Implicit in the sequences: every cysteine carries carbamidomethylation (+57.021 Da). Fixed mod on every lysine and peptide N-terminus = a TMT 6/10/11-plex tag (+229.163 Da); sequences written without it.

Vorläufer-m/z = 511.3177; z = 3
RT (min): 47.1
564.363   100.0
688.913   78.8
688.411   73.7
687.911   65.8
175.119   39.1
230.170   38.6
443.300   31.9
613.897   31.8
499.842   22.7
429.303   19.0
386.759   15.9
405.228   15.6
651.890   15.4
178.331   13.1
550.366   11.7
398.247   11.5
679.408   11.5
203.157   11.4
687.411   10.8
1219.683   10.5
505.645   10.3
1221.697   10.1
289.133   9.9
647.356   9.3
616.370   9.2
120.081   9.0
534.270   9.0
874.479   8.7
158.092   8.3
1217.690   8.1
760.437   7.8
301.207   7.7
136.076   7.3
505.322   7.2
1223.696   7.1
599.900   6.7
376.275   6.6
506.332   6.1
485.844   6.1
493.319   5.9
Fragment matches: 158.092 = y1-NH3, 175.119 = y1, 230.170 = tag ion, 289.133 = y2-NH3, 301.207 = b1, 386.759 = b3^2, 405.228 = y3, 443.300 = b4^2, 499.842 = b5^2, 505.645 = p-NH3^3, 534.270 = y4, 564.363 = b6^2, 613.897 = b7^2, 616.370 = y8^2, 647.356 = y5, 760.437 = y6, 874.479 = y7
Top candidate: AKNLIEVMR, 0.99
Mods: only the fixed ones
Protein match: Sorting and assembly machinery component 50 homolog (SAMM50, Q9Y512)
Residues: 73-81
Measured neutral mass: 1530.931 Da
Residues whose order the peaks leave open: none

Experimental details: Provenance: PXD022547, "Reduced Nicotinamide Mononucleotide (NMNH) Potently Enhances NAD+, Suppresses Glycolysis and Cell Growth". Sample from Homo sapiens. Conditions of this sample: material: cultured cells. Digestion was done with trypsin. MS2 spectra: HCD, acquired on Orbitrap Fusion Lumos.